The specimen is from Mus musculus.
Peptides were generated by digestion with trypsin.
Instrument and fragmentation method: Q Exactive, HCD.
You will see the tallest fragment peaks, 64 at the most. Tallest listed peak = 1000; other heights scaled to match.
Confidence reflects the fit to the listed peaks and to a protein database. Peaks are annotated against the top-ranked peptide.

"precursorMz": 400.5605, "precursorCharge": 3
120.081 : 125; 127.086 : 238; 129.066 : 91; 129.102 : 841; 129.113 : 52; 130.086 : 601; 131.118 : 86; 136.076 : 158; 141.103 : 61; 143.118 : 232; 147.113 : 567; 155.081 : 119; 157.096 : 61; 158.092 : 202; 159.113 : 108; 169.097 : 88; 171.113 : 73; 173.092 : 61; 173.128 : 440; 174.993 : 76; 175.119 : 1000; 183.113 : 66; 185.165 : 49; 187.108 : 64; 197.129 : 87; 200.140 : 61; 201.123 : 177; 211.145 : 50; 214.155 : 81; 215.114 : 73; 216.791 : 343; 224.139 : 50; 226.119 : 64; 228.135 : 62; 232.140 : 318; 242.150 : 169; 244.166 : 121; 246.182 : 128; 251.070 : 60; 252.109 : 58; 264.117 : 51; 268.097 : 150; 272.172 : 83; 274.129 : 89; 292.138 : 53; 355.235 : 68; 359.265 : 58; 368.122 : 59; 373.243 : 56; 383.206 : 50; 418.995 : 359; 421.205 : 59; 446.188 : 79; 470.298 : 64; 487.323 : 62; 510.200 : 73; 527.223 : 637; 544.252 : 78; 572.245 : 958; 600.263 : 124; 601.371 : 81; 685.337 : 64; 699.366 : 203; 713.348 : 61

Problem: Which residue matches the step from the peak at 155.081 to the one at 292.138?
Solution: For a gap of 137.057, the match is histidine (H), with residue mass 137.059.

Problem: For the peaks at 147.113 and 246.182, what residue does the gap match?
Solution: Gap: 99.069 | Match: valine (V) | Residue mass: 99.068

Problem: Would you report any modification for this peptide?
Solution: Modifications to report: none.

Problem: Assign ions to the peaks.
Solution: 147.113 [y1 +K] | 246.182 [y2 +V] | 359.265 [y3 +I] | 487.323 [y4 +Q] | 244.166 [y4^2] | 155.081 [b2 +GP] | 292.138 [b3 +H] | 600.263 [b6 +NGH] | 713.348 [b7 +I] | 421.205 [b8^2 +Q] | 129.102 [y1-H2O] | 130.086 [y1-NH3] | 470.298 [y4-NH3] | 274.129 [b3-H2O] | 127.086 [a2] | 355.235 [int. IQI] | 446.188 [int. HNGH]

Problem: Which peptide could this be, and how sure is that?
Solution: {"GPHNGHIQIVK": "99%"}

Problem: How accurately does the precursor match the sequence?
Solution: Calculated m/z 400.5596 implies an error of +2.1 ppm.

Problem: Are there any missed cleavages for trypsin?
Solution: Missed cleavages: none.